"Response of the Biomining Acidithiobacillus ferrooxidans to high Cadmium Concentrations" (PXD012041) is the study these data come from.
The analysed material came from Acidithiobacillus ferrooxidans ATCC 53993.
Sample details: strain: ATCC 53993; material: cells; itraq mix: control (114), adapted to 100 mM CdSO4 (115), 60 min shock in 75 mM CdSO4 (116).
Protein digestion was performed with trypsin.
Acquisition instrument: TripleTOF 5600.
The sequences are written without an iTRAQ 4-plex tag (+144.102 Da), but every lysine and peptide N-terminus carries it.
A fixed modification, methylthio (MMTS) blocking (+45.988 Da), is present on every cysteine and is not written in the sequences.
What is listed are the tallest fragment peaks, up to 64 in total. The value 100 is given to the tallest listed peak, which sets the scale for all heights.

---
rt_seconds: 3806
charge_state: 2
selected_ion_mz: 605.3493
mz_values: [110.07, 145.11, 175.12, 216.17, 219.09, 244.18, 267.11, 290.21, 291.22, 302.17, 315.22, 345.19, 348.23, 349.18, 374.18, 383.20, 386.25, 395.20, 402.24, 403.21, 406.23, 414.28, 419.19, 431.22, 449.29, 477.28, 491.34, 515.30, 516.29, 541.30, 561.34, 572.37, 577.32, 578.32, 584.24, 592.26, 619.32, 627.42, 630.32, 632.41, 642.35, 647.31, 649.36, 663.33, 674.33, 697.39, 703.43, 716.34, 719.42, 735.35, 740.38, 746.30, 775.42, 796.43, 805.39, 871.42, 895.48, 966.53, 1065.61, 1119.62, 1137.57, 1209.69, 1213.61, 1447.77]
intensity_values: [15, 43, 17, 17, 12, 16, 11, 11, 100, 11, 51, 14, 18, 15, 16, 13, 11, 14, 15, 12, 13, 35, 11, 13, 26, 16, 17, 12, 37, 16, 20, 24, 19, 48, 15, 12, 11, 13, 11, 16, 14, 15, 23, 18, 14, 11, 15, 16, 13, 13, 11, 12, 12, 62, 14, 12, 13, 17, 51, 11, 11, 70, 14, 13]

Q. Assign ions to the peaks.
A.
ion	m/z
y1	291.22
b2	315.22
b3	414.28
y3	477.28
b4	561.34
y4	578.32
y5	649.36
y6	796.43
y8	966.53

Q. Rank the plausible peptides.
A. VAVFATADK
Estimated probability: 99%

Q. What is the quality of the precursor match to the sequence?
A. Compared with the calculated m/z (605.3577), the error amounts to -13.9 ppm.

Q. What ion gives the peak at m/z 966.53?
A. Identity of m/z 966.53: y8 - the last 8 residues (AVFATADK), charge 1+.

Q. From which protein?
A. Large ribosomal subunit protein uL1 (rplA, B5ELW9), residues 75 to 83.

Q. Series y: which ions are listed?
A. y1, y3, y4, y5, y6 and y8.